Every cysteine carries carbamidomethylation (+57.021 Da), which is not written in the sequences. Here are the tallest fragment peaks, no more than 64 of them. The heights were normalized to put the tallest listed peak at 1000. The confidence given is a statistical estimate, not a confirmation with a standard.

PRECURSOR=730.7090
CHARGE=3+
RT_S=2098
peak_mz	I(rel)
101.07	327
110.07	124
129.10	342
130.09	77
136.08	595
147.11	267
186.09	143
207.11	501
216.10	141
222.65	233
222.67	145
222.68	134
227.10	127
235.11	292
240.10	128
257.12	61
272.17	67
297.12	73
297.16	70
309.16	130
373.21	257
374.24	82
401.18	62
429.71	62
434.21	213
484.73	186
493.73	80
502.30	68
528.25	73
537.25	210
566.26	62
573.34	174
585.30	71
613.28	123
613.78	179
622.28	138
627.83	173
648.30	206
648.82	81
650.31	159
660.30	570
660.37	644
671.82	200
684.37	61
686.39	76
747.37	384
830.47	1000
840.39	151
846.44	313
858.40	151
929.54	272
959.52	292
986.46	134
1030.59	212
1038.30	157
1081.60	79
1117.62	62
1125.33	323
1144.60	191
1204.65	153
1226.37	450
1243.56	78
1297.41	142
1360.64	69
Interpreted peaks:
  101.07 Imm-Q
  129.10 y1-H2O
  130.09 y1-NH3
  147.11 y1
  216.10 internal QS
  227.10 internal PE
  257.12 b5-H2O++
  374.24 y3
  429.71 b8++
  434.21 b4
  484.73 b9-H2O++
  493.73 b9++
  502.30 y4
  528.25 b10-H2O++
  537.25 b10++
  573.34 y5
  622.28 b12-H2O++
  660.30 b6
  660.37 y6
  671.82 b13-H2O++
  830.47 y8
  840.39 b8-H2O
  858.40 b8
  929.54 y9
  986.46 b9
  1030.59 y10
  1117.62 y11
  1204.65 y12
  1243.56 b12-H2O
  1360.64 b13
Sequences that fit:
1. KSM[+15.9949]APEPTQSSTVVASAQQVK, probability 0.99
Mass error: +2.5 ppm; Bonds covered: 13 of 20; From protein: Bridge-like lipid transfer protein family member 3B (BLTP3B, A0JNW5); Species: Homo sapiens; Neutral mass: 2189.105 Da; Order not fixed by the main ion series: K1-A4, P5-E6, P7-T8, V14-A15, Q19-V20

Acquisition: The sample derives from Homo sapiens. Conditions of this sample: material: bladder tissue; method: LC-MS/MS, Q Exactive HF. Proteolysis: trypsin. Fragmentation was done with HCD.